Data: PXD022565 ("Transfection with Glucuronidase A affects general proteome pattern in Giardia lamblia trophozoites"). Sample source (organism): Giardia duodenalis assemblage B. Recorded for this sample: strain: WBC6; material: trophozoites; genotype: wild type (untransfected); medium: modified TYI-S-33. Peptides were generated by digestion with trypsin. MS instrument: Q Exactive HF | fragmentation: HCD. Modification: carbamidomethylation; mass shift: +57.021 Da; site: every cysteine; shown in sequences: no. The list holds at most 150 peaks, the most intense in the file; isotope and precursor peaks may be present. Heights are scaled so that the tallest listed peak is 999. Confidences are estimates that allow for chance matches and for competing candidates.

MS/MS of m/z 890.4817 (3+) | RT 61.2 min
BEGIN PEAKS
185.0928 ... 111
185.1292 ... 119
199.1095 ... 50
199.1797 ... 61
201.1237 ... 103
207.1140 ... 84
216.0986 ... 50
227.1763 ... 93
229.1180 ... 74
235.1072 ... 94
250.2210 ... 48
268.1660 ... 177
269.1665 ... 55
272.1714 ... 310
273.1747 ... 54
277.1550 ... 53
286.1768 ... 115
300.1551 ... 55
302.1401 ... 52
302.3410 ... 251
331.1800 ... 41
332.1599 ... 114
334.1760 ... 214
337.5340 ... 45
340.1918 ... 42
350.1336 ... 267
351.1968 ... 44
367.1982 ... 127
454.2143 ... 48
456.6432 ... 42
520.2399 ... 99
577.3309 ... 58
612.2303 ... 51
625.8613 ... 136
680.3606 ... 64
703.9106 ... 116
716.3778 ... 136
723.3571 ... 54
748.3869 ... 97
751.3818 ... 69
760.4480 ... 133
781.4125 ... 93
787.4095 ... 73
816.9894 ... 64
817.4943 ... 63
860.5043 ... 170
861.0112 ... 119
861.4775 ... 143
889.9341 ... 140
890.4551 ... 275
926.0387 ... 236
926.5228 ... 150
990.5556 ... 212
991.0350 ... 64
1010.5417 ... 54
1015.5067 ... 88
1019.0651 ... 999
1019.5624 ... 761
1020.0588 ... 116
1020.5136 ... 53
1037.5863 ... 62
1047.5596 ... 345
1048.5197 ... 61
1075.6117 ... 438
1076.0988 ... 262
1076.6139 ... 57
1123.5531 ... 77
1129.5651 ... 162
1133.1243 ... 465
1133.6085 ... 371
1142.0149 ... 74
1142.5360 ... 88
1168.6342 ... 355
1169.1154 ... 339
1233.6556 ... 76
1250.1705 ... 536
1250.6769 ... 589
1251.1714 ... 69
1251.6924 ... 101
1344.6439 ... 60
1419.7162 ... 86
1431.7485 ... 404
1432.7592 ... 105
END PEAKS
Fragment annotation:
| m/z | ion |
|---|---|
| 199.1797 | int. IL-CO |
| 201.1237 | int. SI |
| 207.1140 | int. YA-CO |
| 227.1763 | int. IL |
| 229.1180 | int. DI |
| 235.1072 | int. YA |
| 268.1660 | int. LTA-H2O |
| 269.1665 | int. LTA-H2O M+1 |
| 286.1768 | int. LTA |
| 300.1551 | int. ADI |
| 334.1760 | b3 |
| 350.1336 | int. YAD |
| 520.2399 | b5 |
| 577.3309 | y11++ |
| 625.8613 | y12++ |
| 703.9106 | y13++ |
| 760.4480 | y14++ |
| 816.9894 | y15++ |
| 817.4943 | y15++ M+1 |
| 860.5043 | y16++ |
| 861.0112 | y16++ M+1 |
| 926.0387 | y17++ |
| 990.5556 | y18++ |
| 1010.5417 | y19-NH3++ |
| 1019.0651 | y19++ |
| 1019.5624 | y19++ M+1 |
| 1020.0588 | y19++ M+2 |
| 1075.6117 | y20++ |
| 1133.1243 | y21++ |
| 1168.6342 | y22++ |
| 1169.1154 | b22++ |
| 1250.1705 | y23++ |
| 1250.6769 | y23++ M+1 |
| 1251.1714 | y23++ M+2 |
| 1419.7162 | b13 |
Top candidate: AVYADIGEMSILRPPPLVAELTASR (near certain, 99%)
PTMs: none
Chemical formula: C119H197N31O36S
Mass error: -1.0 ppm
Matched intensity: 58%
Bonds covered: 14 of 24
Neutral mass: 2668.423 Da